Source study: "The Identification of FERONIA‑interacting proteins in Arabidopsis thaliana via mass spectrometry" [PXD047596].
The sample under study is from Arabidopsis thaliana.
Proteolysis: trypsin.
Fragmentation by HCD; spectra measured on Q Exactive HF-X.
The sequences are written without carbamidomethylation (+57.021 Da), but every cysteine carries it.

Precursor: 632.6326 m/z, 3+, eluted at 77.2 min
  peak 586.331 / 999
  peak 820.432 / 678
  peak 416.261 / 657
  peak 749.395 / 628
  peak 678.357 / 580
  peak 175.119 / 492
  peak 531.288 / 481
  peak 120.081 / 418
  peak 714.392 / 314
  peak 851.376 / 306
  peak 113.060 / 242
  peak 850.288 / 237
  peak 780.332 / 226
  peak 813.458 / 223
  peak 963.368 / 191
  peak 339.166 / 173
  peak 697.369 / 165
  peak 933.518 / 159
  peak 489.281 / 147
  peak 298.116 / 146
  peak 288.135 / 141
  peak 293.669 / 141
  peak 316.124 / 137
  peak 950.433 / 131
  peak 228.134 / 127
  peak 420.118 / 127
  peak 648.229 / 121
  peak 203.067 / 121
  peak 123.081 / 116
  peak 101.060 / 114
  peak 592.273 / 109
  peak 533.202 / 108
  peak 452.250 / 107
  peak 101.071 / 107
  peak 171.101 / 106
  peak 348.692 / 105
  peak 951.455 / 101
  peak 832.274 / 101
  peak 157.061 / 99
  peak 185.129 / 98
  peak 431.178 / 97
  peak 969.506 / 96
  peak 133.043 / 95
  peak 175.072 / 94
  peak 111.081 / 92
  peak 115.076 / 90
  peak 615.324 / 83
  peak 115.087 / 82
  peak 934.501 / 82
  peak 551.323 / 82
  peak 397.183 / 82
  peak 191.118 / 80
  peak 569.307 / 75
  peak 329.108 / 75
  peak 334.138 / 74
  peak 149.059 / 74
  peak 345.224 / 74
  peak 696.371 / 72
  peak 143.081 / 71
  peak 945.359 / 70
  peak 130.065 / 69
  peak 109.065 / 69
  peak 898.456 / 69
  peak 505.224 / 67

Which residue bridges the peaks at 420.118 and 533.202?
Observed 113.084, residue mass 113.084, matched to leucine or isoleucine (L/I).

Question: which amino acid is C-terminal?
R (arginine).

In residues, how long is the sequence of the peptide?
A total of 18 residues.

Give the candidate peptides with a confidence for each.
DSGCLDSDILAAFDAAVR
Conf.: 99%
Competing matches: none close

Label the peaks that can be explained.
115.09 → int AA-CO
120.08 → immonium F
133.04 → immonium C(cam)
143.08 → int AA
175.07 → a2
175.12 → y1
185.13 → int LA
203.07 → b2
334.14 → int AFD
345.22 → y3
416.26 → y4
420.12 → b4
431.18 → int LDSD
531.29 → y5
533.20 → b5
648.23 → b6
678.36 → y6
749.40 → y7
820.43 → y8
832.27 → b8-H2O
850.29 → b8
933.52 → y9
945.36 → b9-H2O
963.37 → b9

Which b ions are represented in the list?
b2, b4, b5, b6, b8 and b9.